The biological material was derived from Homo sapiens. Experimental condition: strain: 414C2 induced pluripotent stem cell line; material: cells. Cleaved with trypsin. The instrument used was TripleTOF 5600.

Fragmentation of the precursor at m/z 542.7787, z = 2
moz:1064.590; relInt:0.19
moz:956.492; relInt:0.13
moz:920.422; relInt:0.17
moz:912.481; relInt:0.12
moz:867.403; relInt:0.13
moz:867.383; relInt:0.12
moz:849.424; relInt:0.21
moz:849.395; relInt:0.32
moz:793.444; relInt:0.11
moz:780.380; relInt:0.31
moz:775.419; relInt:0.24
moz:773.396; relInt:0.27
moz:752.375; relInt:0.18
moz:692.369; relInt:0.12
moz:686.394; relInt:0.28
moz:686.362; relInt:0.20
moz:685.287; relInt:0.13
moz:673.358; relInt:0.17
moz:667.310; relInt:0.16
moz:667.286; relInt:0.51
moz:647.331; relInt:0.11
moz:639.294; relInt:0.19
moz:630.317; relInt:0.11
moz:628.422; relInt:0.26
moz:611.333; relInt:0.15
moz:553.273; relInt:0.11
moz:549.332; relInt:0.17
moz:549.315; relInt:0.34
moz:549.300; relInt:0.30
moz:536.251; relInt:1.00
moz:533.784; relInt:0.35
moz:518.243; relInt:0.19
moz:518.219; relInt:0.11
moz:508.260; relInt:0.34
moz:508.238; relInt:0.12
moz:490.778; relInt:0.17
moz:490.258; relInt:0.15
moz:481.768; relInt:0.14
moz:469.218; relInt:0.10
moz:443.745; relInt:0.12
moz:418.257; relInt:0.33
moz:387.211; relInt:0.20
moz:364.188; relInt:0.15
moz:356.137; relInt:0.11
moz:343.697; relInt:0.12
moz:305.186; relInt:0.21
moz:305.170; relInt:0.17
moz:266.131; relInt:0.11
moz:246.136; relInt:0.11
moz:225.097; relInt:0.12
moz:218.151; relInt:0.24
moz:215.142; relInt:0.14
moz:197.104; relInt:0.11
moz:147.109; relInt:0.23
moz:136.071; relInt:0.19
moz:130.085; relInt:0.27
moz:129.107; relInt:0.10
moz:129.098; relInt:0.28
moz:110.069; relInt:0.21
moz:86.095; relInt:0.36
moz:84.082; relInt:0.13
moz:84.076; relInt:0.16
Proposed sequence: [-17.0265]-QSLSHMLSAK, 99%
Formula: C46H77N13O15S
Calculated monoisotopic mass: 1083.5383 Da
Mass error: +4.2 ppm
Protein match: Coatomer subunit beta (COPB1, P53618)
Location: 637-646
Protein's organism: Homo sapiens
Order not fixed by the main ion series: Q1-S2, A9-K10
Peak identities:
84.082: immonium K-17
86.095: immonium L/I
110.069: immonium H
130.085: y1-17
218.151: y2
305.186: y3
356.137: internal-SHM
443.745: y8(2+)
518.243: b5-18
536.251: b5
549.300: y5
639.294: a6
667.286: b6
686.362: y6
752.375: a7
773.396: y7
780.380: b7
849.395: b8-18
867.403: b8
920.422: b9-18
956.492: y9-17